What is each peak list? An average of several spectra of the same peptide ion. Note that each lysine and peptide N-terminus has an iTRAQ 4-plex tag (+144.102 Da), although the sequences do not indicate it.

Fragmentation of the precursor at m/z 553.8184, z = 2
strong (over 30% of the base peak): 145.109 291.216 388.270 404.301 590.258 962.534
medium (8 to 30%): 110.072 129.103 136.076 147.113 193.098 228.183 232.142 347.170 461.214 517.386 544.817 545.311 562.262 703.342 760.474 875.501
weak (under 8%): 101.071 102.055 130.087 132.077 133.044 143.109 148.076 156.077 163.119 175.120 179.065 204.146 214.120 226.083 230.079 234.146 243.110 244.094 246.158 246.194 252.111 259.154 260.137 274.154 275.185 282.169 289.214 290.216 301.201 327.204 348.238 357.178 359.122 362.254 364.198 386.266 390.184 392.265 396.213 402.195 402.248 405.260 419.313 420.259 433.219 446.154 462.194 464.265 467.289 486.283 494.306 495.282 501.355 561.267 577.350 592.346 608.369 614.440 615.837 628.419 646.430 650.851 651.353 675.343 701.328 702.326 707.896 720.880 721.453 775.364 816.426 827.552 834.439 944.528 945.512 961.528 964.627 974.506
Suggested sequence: SDNEILK (99%)
Modifications: only the fixed ones | Molecular formula: C42[13C]6H83N11[15N]2O16 | Calculated mass: 1105.6223 Da | Protein match: Putative E3 ubiquitin-protein ligase protein PFF1365c (PFF1365c, C6KTB7) | Residues: 4478-4484 | Taxon: Plasmodium falciparum | Order not shown by the fragments: none
Annotated peaks: 102.055 is imm(E), 145.109 is tag ion, 204.146 is a1, 226.083 is internal-NE-H2O, 230.079 is internal-DN, 232.142 is b1, 244.094 is internal-NE, 291.216 is y1, 347.170 is b2, 357.178 is internal-NEI, 359.122 is internal-DNE, 404.301 is y2, 433.219 is a3, 461.214 is b3, 517.386 is y3, 544.817 is prec-H2O++, 545.311 is prec-NH3++, 562.262 is a4, 590.258 is b4, 628.419 is y4-H2O, 646.430 is y4, 675.343 is a5, 703.342 is b5, 760.474 is y5, 816.426 is b6, 875.501 is y6

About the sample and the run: Origin (species): Plasmodium falciparum. MS2 fragmentation method: HCD.